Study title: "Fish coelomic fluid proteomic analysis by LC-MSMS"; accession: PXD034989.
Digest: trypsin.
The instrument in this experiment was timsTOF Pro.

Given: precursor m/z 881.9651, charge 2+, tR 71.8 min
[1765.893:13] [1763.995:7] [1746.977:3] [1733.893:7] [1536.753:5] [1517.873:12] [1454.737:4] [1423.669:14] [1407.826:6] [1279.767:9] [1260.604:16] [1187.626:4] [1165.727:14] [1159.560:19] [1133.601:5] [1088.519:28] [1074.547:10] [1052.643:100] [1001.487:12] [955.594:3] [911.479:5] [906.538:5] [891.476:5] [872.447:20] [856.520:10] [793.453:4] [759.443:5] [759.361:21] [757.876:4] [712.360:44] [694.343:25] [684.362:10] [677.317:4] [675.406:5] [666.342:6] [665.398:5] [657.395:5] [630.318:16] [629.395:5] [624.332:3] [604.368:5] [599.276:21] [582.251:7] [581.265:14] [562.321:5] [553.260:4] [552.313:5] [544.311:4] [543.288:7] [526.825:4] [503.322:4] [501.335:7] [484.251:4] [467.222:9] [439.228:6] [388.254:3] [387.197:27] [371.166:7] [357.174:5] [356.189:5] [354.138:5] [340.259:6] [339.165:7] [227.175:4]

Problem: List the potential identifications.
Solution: LLIYTASELESGVPDR
Confidence: 99%
Competing matches: none

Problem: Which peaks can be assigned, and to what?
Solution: 387.197 y3, 543.288 y5, 630.318 y6, 759.361 y7, 872.447 y8, 1001.487 y9, 1088.519 y10, 1159.560 y11, 1260.604 y12, 1423.669 y13, 1536.753 y14, 227.175 b2, 340.259 b3, 503.322 b4, 604.368 b5, 675.406 b6, 891.476 b8, 1133.601 b10, 657.395 b6-18
Probably mixed in: EVQQNIPVNLQIQLK (2+, m/z 882.50): 357.174 b3, 388.254 y3, 501.335 y4, 599.276 b5, 629.395 y5, 712.360 b6, 856.520 y7, 955.594 y8, 1052.643 y9, 1165.727 y10, 1279.767 y11, 1407.826 y12